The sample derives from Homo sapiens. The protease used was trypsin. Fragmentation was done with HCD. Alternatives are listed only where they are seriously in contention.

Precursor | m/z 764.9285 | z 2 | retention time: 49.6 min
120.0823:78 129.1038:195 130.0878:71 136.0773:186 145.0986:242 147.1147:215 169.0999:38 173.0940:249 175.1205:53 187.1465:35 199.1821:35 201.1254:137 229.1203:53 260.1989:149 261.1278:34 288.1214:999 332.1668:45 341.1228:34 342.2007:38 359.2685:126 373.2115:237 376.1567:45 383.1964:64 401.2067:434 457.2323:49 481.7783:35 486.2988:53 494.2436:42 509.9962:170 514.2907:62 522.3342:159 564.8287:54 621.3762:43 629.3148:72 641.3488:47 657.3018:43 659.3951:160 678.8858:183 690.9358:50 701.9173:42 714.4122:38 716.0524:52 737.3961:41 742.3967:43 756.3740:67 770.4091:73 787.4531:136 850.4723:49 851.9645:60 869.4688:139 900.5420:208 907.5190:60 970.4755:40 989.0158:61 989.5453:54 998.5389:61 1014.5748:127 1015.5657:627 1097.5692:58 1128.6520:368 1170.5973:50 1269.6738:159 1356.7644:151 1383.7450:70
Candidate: TADLIN(deam)LQHYVIK
Reliability: near certain
Other candidates: none
Theoretical neutral mass: 1527.8297 Da | Error: +8.3 ppm | Explained intensity: 75% | Bond coverage: 12 of 12 | Species: Homo sapiens | Order not shown by the fragments: none
Fragment assignments: 129.1038 [y1-18], 130.0878 [y1-17], 136.0773 [immonium Y], 145.0986 [a2], 147.1147 [y1], 173.0940 [b2], 201.1254 [int. DL-28], 229.1203 [int. DL], 260.1989 [y2], 288.1214 [b3], 359.2685 [y3], 373.2115 [a4], 383.1964 [b4-18], 401.2067 [b4], 457.2323 [int. DLIN(deam)], 486.2988 [a5], 494.2436 [int. N(deam)LQH], 514.2907 [b5], 522.3342 [y4], 564.8287 [y9^2+], 621.3762 [y10^2+], 629.3148 [b6], 659.3951 [y5], 678.8858 [y11^2+], 714.4122 [y12^2+], 742.3967 [b7], 787.4531 [y6], 900.5420 [y7], 998.5389 [y8-17], 1015.5657 [y8], 1128.6520 [y9], 1170.5973 [b10], 1356.7644 [y11]